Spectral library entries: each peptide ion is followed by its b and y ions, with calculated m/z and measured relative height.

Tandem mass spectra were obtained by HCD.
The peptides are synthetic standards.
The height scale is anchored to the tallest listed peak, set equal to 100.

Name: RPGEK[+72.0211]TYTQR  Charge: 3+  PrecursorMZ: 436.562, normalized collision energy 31
[175.119, 35] y(1),[202.616, 4] y(3)++,[254.161, 27] b(2),[284.148, 7] y(4)++,[303.178, 25] y(2)
[311.183, 8] b(3),[320.674, 19] b(5)++,[334.672, 2] y(5)++,[371.198, 30] b(6)++,[404.225, 100] y(3)
[434.730, 6] y(6)++,[440.225, 49] b(4),[452.730, 1] b(7)++,[503.254, 1] b(8)++,[527.762, 1] y(8)++
[567.283, 99] b(9)++,[567.289, 99] y(4),[576.288, 1] y(9)++,[640.341, 34] b(5),[668.336, 69] y(5)
[741.389, 25] b(6),[868.452, 2] y(6),[904.452, 3] b(7)

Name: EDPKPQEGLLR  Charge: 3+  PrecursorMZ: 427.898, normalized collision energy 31
[144.605, 1] y(2)++,[175.119, 81] y(1),[245.077, 8] b(2),[288.203, 100] y(2),[294.179, 1] y(5)++
[358.208, 1] y(6)++,[401.287, 22] y(3),[406.735, 46] y(7)++,[441.204, 1] b(8)++,[458.309, 77] y(4)
[470.782, 27] y(8)++,[519.309, 32] y(9)++,[587.351, 46] y(5),[695.336, 1] b(6),[715.410, 7] y(6)
[812.462, 85] y(7),[940.557, 1] y(8)

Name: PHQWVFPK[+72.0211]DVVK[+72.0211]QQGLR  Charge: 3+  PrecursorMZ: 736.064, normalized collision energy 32
[175.119, 100] y(1),[182.092, 1] b(3)++,[235.119, 5] b(2),[275.132, 1] b(4)++,[288.203, 1] y(2)
[324.666, 1] b(5)++,[345.224, 4] y(3),[363.178, 3] b(3),[450.767, 1] y(7)++,[473.283, 6] y(4)
[500.301, 1] y(8)++,[546.785, 1] b(8)++,[549.257, 2] b(4),[601.342, 9] y(5),[604.298, 3] b(9)++
[648.325, 6] b(5),[653.833, 2] b(10)++,[657.872, 1] y(10)++,[706.399, 7] y(11)++,[779.933, 1] y(12)++
[795.394, 9] b(6),[801.458, 11] y(6),[892.446, 1] b(7),[900.526, 9] y(7),[999.595, 2] y(8)
[1016.536, 1] b(16)++,[1114.621, 6] y(9),[1207.589, 1] b(9),[1306.658, 2] b(10),[1314.738, 1] y(10)
[1405.726, 1] b(11),[1411.790, 1] y(11),[1605.842, 1] b(12)

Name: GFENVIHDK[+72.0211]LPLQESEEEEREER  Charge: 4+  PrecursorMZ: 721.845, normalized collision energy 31
[175.119, 15] y(1),[205.097, 23] b(2),[217.106, 1] y(3)++,[283.135, 2] y(6)+++,[295.156, 2] y(4)++
[304.162, 14] y(2),[334.140, 3] b(3),[359.678, 2] y(5)++,[424.199, 2] y(6)++,[433.204, 3] y(3)
[448.183, 1] b(4),[488.720, 3] y(7)++,[547.251, 11] b(5),[553.241, 2] y(8)++,[553.920, 14] y(13)+++
[556.772, 1] b(9)++,[596.757, 12] y(9)++,[613.314, 3] b(10)++,[661.279, 17] y(10)++,[661.841, 6] b(11)++
[718.348, 6] y(5),[725.308, 27] y(11)++,[742.349, 19] y(17)+++,[780.043, 7] y(18)+++,[781.850, 15] y(12)++
[797.394, 8] b(7),[830.376, 100] y(13)++,[851.081, 18] y(20)+++,[886.919, 16] y(14)++,[890.449, 2] b(15)++
[894.095, 33] y(21)+++,[912.421, 5] b(8),[976.433, 1] y(7),[986.977, 8] y(15)++,[1044.490, 13] y(16)++
[1112.537, 13] b(9),[1113.019, 22] y(17)++,[1169.562, 4] y(18)++,[1192.508, 1] y(9),[1225.621, 8] b(10)